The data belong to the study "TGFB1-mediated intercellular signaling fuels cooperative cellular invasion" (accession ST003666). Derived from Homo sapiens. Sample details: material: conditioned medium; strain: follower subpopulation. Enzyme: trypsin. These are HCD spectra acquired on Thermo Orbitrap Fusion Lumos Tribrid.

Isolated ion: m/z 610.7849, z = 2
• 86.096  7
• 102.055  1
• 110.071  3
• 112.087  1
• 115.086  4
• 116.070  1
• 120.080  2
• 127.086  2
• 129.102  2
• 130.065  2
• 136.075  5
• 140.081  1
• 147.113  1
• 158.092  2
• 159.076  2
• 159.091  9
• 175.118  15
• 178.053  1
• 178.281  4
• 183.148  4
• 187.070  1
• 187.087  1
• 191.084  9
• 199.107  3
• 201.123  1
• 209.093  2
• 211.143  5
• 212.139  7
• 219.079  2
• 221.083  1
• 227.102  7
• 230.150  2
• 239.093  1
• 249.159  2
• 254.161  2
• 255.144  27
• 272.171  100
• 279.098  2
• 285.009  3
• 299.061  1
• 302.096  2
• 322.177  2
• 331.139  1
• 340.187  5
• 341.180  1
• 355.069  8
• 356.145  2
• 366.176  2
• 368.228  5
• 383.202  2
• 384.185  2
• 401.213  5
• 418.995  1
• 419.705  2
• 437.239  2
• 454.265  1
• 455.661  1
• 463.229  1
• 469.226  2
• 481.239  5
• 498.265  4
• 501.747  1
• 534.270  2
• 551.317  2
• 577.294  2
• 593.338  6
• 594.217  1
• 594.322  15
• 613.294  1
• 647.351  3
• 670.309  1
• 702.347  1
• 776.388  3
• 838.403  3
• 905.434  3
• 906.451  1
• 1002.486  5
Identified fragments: [(86.096, "L/I immonium"), (102.055, "E immonium"), (112.087, "R-NH3 immonium"), (158.092, "y1-NH3"), (175.118, "y1"), (191.084, "a2"), (219.079, "b2"), (501.747, "y8 2+"), (534.270, "y4"), (647.351, "y5"), (776.388, "y6"), (905.434, "y7"), (1002.486, "y8")]
Potential peptides:
  M[Oxidation]APEEIIMDR (prob. 0.90)
Formula: C50H85N13O18S2
Calculated mass: 1219.5577 Da
Matched intensity: 15%
Bonds covered: 6 of 9
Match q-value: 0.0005
From protein: Plasminogen activator inhibitor 1 (SERPINE1, P05121)